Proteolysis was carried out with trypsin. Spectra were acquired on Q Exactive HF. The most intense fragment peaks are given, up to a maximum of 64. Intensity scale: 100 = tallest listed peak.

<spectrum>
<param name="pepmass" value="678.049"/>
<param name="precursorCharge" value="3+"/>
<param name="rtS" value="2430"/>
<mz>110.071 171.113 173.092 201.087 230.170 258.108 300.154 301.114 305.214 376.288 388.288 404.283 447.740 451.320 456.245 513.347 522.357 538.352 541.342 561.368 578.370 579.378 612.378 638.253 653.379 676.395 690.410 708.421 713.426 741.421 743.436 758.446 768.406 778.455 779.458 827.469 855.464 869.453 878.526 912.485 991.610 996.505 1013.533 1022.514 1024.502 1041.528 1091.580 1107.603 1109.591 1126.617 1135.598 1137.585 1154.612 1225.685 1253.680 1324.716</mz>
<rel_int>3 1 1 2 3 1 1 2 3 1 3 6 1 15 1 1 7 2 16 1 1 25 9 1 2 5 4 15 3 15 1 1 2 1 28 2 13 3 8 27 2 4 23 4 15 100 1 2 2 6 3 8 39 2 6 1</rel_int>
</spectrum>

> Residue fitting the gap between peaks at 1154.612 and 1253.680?
The spacing of 99.068 matches valine (V), whose residue mass is 99.068.

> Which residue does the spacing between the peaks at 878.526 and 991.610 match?
A residue mass of 113.084, that of leucine or isoleucine (L/I), matches the observed gap of 113.084.

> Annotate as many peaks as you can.
imm. H at 110.071 | internal VA at 171.113 | internal AE-CO at 173.092 | internal AE at 201.087 | internal AEG at 258.108 | internal GEL at 300.154 | internal ENG at 301.114 | whole tag at 305.214 | a1 at 376.288 | b1 at 404.283 | b6-H2O²⁺ at 447.740 | y1 at 451.320 | a2 at 513.347 | y2 at 522.357 | b2 at 541.342 | y3-H2O at 561.368 | y3 at 579.378 | b3 at 612.378 | y4-H2O at 690.410 | y4 at 708.421 | a4 at 713.426 | b4 at 741.421 | y5 at 779.458 | a5 at 827.469 | b5 at 855.464 | y6 at 878.526 | b6 at 912.485 | y7 at 991.610 | a7 at 1013.533 | b7-NH3 at 1024.502 | b7 at 1041.528 | a8 at 1126.617 | b8-NH3 at 1137.585 | b8 at 1154.612 | a9 at 1225.685 | b9 at 1253.680 | b10 at 1324.716

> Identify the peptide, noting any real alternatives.
[+304.2071]-VHAENGELVAEGAK[+304.2071] - near certain

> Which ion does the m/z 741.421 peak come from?
The ion b4 gives the peak at m/z 741.421; it corresponds to the first 4 residues (VHAE), charge 1+.

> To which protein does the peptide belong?
Dihydropyrimidinase-related protein 5 (Dpysl5, Q9JHU0), residues 190 to 203.

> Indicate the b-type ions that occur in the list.
b1, b2, b3, b4, b5, b6, b7, b8, b9 and b10.

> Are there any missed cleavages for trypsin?
No missed sites.